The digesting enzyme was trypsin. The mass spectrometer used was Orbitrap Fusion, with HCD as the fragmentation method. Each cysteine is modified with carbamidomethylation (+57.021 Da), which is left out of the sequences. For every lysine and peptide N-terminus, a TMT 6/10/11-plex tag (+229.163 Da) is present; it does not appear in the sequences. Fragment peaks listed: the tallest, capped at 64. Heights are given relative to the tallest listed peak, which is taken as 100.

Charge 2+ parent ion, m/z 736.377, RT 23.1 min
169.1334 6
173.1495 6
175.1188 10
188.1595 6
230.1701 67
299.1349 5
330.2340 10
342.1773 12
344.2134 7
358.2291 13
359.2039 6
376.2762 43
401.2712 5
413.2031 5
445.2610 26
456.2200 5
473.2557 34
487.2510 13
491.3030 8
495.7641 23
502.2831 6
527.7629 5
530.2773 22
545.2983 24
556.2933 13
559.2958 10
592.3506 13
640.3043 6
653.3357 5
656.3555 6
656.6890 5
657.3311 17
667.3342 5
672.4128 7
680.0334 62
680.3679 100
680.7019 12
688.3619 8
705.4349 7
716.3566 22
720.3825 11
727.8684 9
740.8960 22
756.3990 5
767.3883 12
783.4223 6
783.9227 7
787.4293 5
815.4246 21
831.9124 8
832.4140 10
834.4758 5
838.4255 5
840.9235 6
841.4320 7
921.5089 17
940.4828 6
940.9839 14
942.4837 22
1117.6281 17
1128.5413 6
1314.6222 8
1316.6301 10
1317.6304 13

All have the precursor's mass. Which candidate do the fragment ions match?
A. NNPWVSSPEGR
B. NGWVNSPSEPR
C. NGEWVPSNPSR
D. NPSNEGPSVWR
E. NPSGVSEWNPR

Answer: C (NGEWVPSNPSR). Matching the b and y ions to the spectrum gives 3 for A, 3 for B, 10 for C, 3 for D and 3 for E.

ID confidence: very strong
Assignments:
175.1188: y1
230.1701: cleaved tag
299.1349: int(PSN)
342.1773: y3-17
344.2134: b1
359.2039: y3
456.2200: y4-17
502.2831: a3
530.2773: b3
640.3043: y6-17
657.3311: y6
688.3619: a4
716.3566: b4
727.8684: parent-17(2+)
756.3990: y7
787.4293: a5
815.4246: b5
942.4837: y8
1128.5413: y10